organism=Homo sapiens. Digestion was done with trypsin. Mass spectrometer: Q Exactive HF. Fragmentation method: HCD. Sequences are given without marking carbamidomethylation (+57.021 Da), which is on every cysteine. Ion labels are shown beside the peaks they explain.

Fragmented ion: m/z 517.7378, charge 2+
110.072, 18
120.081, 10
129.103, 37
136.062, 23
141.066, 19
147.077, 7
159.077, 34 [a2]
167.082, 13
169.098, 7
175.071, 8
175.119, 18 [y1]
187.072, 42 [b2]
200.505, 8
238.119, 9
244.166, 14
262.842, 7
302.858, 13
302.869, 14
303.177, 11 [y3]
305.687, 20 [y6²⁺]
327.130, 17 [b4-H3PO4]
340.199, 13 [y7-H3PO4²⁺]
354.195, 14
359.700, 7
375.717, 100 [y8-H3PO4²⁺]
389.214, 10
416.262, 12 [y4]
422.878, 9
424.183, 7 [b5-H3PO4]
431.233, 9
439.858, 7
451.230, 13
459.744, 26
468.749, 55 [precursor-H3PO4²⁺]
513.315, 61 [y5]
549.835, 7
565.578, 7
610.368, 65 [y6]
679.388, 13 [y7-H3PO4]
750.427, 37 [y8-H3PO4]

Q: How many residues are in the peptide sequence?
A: Residue count: 10.

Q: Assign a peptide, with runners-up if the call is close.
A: GEAS[+79.9663]PPLGAR
Confidence: near certain, 99%

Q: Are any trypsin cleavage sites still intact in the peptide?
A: Missed cleavages: none.

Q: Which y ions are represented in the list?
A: y1, y3, y4, y5 and y6.

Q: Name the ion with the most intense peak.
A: m/z 375.717 corresponds to y8-H3PO4²⁺, i.e. the last 8 residues (ASPPLGAR), charge 2+ after loss of phosphoric acid.

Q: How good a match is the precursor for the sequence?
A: The mass error is +1.6 ppm, as the calculated m/z is 517.7370.